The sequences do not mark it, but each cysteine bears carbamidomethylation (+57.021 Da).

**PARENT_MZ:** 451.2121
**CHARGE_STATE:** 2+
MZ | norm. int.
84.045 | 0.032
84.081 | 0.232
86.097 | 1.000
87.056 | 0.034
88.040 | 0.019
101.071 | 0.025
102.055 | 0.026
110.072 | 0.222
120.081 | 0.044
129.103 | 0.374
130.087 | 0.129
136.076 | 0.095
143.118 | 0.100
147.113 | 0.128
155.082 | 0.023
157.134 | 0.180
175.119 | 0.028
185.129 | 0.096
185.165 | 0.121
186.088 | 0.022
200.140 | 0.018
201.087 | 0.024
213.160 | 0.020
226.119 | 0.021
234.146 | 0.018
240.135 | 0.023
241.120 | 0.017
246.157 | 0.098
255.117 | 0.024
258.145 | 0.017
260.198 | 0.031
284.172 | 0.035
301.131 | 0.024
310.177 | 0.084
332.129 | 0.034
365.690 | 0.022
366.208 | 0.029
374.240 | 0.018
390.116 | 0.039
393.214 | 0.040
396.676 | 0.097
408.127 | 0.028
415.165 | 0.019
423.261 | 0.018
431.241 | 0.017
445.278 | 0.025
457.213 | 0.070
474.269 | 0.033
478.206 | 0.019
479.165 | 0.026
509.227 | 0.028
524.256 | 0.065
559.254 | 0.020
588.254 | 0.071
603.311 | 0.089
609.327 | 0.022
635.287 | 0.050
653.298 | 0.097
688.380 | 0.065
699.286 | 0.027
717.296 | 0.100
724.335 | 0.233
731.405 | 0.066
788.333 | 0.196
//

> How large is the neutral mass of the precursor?
Result 900.410 Da; calc: (m/z − 1.00728) × 2.

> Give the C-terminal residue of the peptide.
K, that is, lysine.

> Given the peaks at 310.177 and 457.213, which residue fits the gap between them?
A gap of 147.036 fits methionine (M) with oxidation, residue mass 147.035.

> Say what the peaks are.
* 147.113 = y1
* 310.177 = y2
* 457.213 = y3
* 588.254 = y4
* 717.296 = y5
* 788.333 = y6
* 185.129 = b2
* 129.103 = y1-18
* 130.087 = y1-17
* 393.214 = y3-64
* 524.256 = y4-64
* 653.298 = y5-64
* 699.286 = y5-18
* 724.335 = y6-64
* 157.134 = a2
* 201.087 = internal AE
* 332.129 = internal AEM
* 390.116 = internal EMM[+15.9949]-18
* 408.127 = internal EMM[+15.9949]
* 479.165 = internal AEMM[+15.9949]
* 84.045 = imm E-18
* 84.081 = imm K-17
* 86.097 = imm L/I
* 102.055 = imm E
* 136.076 = imm Y

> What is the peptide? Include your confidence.
IAEMM[+15.9949]YK
Probability: 0.90
Lower-ranked matches: IAEM[+15.9949]MYK 0.05

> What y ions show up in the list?
y1, y2, y3, y4, y5 and y6.

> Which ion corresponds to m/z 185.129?
m/z: 185.129 | Ion: b2 | Description: the first 2 residues (IA), charge 1+

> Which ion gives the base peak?
m/z 86.097 is labelled imm L/I, which refers to the immonium ion of leucine or isoleucine.